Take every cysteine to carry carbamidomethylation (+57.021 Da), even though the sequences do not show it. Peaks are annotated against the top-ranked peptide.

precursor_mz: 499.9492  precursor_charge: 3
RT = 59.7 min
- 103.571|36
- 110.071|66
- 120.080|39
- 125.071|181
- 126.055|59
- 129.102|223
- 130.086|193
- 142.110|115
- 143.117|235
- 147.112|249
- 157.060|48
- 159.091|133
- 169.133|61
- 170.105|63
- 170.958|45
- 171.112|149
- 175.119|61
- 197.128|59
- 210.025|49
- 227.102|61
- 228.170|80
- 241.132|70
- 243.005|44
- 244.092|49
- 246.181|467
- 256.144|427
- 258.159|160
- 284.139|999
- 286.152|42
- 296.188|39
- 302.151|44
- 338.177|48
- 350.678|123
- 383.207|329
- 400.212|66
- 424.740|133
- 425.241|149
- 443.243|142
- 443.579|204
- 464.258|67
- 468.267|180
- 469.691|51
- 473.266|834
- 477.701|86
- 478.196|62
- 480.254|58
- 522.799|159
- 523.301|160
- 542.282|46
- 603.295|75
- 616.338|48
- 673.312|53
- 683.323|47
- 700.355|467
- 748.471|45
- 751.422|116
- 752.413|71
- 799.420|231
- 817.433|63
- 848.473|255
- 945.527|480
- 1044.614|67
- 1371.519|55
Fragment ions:
y(1): 147.11
y(2): 246.18
y(6): 751.42
y(7): 848.47
y(7)(2+): 424.74
y(8): 945.53
y(8)(2+): 473.27
y(9)(2+): 522.80
b(2): 171.11
y(1)-18: 129.10
y(1)-17: 130.09
y(2)-18: 228.17
y(4)-18: 480.25
y(8)-18(2+): 464.26
a(2): 143.12
internal-PWV: 383.21
internal-PPRHD: 603.30
internal-PPPRHD: 700.36
imm H: 110.07
imm W: 159.09
y(9)(2+) isotope: 523.30
Sequence: VAPWVPPPRHDVK
Assignment confidence: almost certain
Next best: none found
PTMs: none | Chemical formula: C71H108N20O16 | Theoretical neutral mass: 1496.8252 Da | Explained intensity: 52% | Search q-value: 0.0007 | Precursor neutral mass: 1496.826 Da

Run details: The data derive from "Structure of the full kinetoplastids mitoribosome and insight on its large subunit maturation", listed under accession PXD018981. The study's record names Leishmania tarentolae and Trypanosoma cruzi cruzi. Protein cleavage by trypsin. MS used: Q Exactive.